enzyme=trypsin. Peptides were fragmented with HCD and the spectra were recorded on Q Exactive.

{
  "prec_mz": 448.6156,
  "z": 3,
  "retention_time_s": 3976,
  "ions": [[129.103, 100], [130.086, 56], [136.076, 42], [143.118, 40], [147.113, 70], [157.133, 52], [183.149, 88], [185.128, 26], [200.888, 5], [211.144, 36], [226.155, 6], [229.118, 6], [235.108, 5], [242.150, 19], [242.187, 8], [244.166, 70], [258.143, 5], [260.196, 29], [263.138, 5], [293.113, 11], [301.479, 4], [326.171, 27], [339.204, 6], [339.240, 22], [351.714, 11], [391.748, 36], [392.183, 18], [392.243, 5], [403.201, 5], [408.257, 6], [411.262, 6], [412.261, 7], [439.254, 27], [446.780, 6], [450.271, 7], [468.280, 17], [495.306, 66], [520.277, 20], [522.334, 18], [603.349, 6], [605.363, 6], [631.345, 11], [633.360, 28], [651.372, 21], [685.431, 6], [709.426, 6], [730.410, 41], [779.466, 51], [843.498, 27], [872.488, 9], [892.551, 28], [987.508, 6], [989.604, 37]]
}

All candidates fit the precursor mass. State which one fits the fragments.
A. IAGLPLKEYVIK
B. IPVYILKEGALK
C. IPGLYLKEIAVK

A. Matched b and y ions per candidate: 11 for A, 3 for B and 2 for C.

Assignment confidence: 99%
Peak assignments: 129.103 [y1-H2O], 130.086 [y1-NH3], 136.076 [imm. Y], 147.113 [y1], 157.133 [a2], 183.149 [internal LP-CO], 185.128 [b2], 211.144 [internal LP], 242.150 [b3], 242.187 [y2-H2O], 258.143 [internal KE], 260.196 [y2], 263.138 [internal YV], 293.113 [internal EY], 339.204 [internal AGLP], 339.240 [internal PLK], 392.183 [internal EYV], 446.780 [y7²⁺], 468.280 [internal PLKE], 495.306 [y8²⁺], 520.277 [internal KEYV], 522.334 [y4], 631.345 [internal PLKEY], 633.360 [y5-H2O], 651.372 [y5], 730.410 [internal PLKEYV], 779.466 [y6], 892.551 [y7], 989.604 [y8]